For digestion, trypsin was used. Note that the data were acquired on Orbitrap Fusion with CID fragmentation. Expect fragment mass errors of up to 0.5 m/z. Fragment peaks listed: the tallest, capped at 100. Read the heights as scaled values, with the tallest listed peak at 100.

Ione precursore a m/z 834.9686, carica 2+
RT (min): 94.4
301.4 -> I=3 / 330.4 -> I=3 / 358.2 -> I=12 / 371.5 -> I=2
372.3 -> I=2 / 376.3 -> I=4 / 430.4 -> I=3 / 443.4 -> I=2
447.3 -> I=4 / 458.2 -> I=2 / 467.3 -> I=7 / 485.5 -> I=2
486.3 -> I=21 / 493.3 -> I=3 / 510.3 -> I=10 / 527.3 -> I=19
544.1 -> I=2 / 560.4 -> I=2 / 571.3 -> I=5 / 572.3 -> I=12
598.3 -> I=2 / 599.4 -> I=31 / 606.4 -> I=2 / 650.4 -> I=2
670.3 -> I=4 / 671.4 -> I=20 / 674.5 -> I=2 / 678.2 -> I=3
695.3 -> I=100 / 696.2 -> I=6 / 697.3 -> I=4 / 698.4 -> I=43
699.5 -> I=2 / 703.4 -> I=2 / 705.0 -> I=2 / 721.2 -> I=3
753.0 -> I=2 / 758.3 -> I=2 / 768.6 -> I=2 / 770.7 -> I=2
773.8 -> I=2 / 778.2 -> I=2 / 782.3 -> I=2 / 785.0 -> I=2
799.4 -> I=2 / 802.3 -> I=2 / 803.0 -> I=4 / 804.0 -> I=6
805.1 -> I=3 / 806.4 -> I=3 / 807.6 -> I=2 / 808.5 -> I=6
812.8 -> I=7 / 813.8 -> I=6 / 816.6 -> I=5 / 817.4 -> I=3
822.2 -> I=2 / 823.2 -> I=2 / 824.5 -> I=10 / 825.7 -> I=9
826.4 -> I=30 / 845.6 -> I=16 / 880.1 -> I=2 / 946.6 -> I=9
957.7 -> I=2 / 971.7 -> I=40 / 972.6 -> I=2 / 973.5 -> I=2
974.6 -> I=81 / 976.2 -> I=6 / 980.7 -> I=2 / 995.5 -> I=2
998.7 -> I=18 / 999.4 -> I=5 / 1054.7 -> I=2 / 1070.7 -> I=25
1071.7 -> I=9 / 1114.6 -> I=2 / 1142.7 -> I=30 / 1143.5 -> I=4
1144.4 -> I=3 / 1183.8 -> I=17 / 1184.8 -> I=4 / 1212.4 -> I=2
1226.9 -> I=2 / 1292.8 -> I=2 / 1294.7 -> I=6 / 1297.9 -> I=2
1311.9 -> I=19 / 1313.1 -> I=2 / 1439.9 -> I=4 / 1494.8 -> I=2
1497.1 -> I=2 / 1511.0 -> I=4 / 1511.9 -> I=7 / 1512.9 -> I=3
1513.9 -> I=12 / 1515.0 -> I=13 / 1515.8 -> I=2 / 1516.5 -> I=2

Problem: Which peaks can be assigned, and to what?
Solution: 430.4 = y4; 527.3 = y5 +P; 598.3 = y6 +A; 695.3 = y7 +P; 824.5 = y8 +E; 971.7 = y9 +F; 1070.7 = y10 +V; 1183.8 = y11 +L; 1311.9 = y12 +Q; 358.2 = b1 +(tmt)-Q; 486.3 = b2 +Q; 599.4 = b3 +L; 698.4 = b4 +V; 845.6 = b5 +F; 974.6 = b6 +E; 1142.7 = b8 +PA; 1494.8 = b12; 510.3 = y5-NH3; 806.4 = y8-H2O; 1294.7 = y12-NH3; 330.4 = a1; 946.6 = a6; 696.2 = y7 isotope; 699.5 = b4 isotope; 972.6 = y9 isotope; 1184.8 = y11 isotope; 1313.1 = y12 isotope

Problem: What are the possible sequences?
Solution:
1) (tmt)-QQLVFEPAPPGTR (0.99)

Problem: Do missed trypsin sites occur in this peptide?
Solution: It has none.

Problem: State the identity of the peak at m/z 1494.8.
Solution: That peak, m/z 1494.8, is b12: the first 12 residues (QQLVFEPAPPGT), charge 1+.

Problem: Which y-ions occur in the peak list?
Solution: y4, y5, y6, y7, y8, y9, y10, y11 and y12.

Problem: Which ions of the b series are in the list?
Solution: b1, b2, b3, b4, b5, b6, b8 and b12.